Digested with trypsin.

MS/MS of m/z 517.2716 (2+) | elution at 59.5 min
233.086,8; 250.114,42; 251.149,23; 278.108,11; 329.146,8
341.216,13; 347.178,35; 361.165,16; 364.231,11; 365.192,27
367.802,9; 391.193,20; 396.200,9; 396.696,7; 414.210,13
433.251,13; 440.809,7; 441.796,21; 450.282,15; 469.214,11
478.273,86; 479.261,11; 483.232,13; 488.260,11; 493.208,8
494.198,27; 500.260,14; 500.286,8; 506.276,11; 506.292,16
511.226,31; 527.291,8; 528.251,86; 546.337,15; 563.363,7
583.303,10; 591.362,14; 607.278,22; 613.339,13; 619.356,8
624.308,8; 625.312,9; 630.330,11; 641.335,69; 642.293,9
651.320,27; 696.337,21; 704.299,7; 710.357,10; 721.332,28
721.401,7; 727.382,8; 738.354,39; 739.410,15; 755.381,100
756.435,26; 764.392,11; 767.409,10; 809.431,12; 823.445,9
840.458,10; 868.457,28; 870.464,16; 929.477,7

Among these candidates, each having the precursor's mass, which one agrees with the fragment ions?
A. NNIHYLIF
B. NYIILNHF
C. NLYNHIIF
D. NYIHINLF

D
Matches (b and y ions) = 3 for A, 4 for B, 4 for C and 8 for D.

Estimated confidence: high
Fragment ions:
755.38 b6
478.27 int(IHIN)
528.25 b4
641.34 b5
250.11 a2
738.35 b6-NH3
511.23 b4-NH3
868.46 b7
365.19 int(HIN)
756.44 y6
391.19 b3
506.29 y4
739.41 y6-NH3
500.26 a4
613.34 a5
414.21 int(YIH)
341.22 int(INL)
278.11 b2
364.23 int(IHI)
840.46 a7
527.29 int(YIHI)
624.31 b5-NH3
727.38 a6